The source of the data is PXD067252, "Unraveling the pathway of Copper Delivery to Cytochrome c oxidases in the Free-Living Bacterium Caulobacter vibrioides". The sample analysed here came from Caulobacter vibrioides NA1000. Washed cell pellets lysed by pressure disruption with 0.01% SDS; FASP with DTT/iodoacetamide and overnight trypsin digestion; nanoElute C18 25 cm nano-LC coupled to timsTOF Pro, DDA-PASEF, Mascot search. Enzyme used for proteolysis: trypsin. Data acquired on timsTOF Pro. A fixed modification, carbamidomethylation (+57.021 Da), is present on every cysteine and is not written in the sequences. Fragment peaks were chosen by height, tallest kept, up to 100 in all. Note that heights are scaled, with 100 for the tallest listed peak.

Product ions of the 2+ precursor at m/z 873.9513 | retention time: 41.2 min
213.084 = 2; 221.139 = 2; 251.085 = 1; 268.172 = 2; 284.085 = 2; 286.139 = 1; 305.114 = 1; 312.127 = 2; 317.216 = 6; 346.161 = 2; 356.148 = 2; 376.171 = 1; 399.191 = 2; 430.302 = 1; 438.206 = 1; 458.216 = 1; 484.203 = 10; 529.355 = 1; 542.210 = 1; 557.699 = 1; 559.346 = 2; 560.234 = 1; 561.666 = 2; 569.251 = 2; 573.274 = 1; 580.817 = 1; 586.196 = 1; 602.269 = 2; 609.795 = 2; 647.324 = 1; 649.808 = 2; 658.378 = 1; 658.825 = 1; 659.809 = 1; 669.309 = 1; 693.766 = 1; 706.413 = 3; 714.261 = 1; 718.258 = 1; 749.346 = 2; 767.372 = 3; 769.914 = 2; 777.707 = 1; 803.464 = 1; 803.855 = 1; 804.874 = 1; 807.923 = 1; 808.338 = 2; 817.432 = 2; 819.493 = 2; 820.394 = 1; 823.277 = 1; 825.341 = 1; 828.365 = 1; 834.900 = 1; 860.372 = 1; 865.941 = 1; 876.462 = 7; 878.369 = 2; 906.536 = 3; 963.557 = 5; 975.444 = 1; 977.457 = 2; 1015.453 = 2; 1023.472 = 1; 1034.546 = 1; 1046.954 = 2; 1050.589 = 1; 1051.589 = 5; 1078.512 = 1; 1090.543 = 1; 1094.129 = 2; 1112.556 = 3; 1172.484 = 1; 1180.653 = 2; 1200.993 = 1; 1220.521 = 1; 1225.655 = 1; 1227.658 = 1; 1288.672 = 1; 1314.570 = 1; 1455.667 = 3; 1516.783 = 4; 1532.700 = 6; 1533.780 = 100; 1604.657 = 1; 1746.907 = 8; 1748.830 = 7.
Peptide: NVPEEQSGSIFELVAK
Assignment confidence: confident, 99%
Not ruled out: none
Error: +2.6 ppm
Cleavages seen: 10 of 15
Protein match: DNA polymerase III subunit alpha (dnaE1, B8GWS6)
Taxon: Caulobacter vibrioides
Precursor neutral mass: 1745.888 Da
Order not fixed by the main ion series: N1-V2, P3-E5, V14-K16
Fragment annotation: y_3 at 317.216 | int. PEE at 356.148 | y_4 at 430.302 | int. PEEQ at 484.203 | y_5 at 559.346 | b_5 at 569.251 | y_11-H2O 2+ at 580.817 | y_6 at 706.413 | y_15-H2O 2+ at 807.923 | y_7 at 819.493 | y_8 at 906.536 | y_9 at 963.557 | b_10-H2O at 1023.472 | y_10 at 1050.589 | y_14-NH3 at 1516.783 | y_14 at 1533.780